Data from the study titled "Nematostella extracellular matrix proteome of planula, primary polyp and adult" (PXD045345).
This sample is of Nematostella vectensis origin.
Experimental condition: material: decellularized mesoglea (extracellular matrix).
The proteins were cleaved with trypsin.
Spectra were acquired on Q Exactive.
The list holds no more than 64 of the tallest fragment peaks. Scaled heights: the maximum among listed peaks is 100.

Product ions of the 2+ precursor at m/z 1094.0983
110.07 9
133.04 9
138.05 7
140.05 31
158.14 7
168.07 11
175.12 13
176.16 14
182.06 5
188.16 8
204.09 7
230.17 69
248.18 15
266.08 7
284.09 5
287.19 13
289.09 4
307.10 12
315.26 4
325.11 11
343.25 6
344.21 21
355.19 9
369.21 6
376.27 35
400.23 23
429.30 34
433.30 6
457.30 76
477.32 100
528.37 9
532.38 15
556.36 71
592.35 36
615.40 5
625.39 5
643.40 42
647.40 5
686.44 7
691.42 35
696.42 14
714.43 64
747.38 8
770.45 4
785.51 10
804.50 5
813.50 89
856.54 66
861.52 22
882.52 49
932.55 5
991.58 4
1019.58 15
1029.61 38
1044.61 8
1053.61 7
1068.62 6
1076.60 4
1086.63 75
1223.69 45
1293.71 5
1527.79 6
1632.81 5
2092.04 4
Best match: [TMT6plex]-GGIVSAVC[Trioxidation]HGPAGIVDTK[TMT6plex]
ID confidence: 90%
Mods: a TMT 6/10/11-plex tag on the N-terminus, trioxidation on C8 and a TMT 6/10/11-plex tag on K18 | Molecular formula: C88[13C]8H161N23[15N]2O30S | Calculated mass: 2186.1771 Da | Precursor mass error: +2.3 ppm | Explained intensity: 69% | Protein match: DJ-1/PfpI domain-containing protein (NEMVEDRAFT_v1g231045, A7SWG9) | Residues: 120-137 | Species: Nematostella vectensis | Neutral mass: 2186.182 Da
Peak annotations: 110.07 immonium H | 230.17 tag ion | 287.19 b1 | 344.21 b2 | 376.27 y1 | 429.30 a3 | 457.30 b3 | 477.32 y2 | 528.37 a4 | 556.36 b4 | 592.35 y3 | 615.40 a5 | 625.39 b5-H2O | 643.40 b5 | 686.44 a6 | 691.42 y4 | 696.42 b6-H2O | 714.43 b6 | 785.51 a7 | 804.50 y5 | 813.50 b7 | 861.52 y6 | 932.55 y7 | 1029.61 y8 | 1068.62 y9-H2O | 1086.63 y9 | 1223.69 y10